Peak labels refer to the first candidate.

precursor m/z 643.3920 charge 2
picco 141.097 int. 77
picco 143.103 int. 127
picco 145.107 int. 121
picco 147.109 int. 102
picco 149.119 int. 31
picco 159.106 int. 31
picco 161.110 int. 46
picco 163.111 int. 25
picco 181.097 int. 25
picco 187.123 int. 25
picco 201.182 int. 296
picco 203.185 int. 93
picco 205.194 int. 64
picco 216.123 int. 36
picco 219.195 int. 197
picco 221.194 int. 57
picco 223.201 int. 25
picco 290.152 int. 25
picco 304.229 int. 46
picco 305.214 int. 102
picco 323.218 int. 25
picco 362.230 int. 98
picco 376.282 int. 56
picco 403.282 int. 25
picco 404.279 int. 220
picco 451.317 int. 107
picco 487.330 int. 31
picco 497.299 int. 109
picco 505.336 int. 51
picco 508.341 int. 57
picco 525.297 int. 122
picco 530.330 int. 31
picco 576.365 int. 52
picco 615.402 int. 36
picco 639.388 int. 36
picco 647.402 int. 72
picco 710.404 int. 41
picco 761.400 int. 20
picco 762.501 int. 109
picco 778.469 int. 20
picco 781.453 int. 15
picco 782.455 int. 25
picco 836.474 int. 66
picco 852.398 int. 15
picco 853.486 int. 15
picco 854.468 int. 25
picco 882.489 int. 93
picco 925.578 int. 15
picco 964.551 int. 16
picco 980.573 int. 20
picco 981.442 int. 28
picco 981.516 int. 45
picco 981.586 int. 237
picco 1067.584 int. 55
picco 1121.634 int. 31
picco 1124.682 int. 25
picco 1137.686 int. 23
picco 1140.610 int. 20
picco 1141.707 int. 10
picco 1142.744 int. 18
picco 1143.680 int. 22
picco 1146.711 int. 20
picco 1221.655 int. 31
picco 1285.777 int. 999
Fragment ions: 305.214 [tag ion] | 376.282 [a1] | 404.279 [b1] | 451.317 [y1] | 505.336 [b2] | 508.341 [y2] | 576.365 [b3] | 639.388 [y3] | 647.402 [b4] | 710.404 [y4] | 781.453 [y5] | 882.489 [y6] | 1285.777 [precursor]
Interpretation: [+304.2054]-VTAAMGK[+304.2054] (confident, 99%)
Error: +0.7 ppm
Share of listed intensity explained: 40%
Bond coverage: 6 of 6
Source protein: Large ribosomal subunit protein eL27 (RPL27, P61353)
Residues whose order the peaks leave open: none

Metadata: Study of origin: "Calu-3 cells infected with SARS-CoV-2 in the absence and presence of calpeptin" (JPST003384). The sample material stems from Homo sapiens. Proteolysis was carried out with trypsin. The peptides were measured on TripleTOF 5600.